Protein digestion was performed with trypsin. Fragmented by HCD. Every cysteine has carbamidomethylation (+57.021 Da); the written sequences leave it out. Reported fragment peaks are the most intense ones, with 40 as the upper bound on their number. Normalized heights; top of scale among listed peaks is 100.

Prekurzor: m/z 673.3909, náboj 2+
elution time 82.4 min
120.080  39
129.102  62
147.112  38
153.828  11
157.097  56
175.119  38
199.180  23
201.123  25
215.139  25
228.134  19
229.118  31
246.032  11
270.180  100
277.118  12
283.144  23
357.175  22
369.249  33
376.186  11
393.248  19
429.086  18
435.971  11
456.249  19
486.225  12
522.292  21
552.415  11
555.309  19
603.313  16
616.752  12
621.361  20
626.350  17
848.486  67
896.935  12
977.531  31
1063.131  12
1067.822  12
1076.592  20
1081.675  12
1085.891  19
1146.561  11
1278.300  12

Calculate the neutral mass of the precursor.
Applying (m/z − 1.00728) × 2 yields 1344.767 Da.

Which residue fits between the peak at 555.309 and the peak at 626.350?
They sit 71.041 apart, and that matches alanine (A) (residue mass 71.037).

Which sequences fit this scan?
[Carbamyl]-LIVEGAVVEFVK
Estimated confidence: almost certain, 99%

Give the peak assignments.
120.080 -> imm(F), 129.102 -> a1, 147.112 -> y1, 157.097 -> b1, 201.123 -> VE-CO internal, 228.134 -> GAV internal, 229.118 -> VE internal, 270.180 -> b2, 277.118 -> EF internal, 357.175 -> VEGA internal, 369.249 -> b3, 376.186 -> VEF internal, 393.248 -> y3, 522.292 -> y4, 555.309 -> b5, 621.361 -> y5, 626.350 -> b6, 848.486 -> y8, 977.531 -> y9, 1076.592 -> y10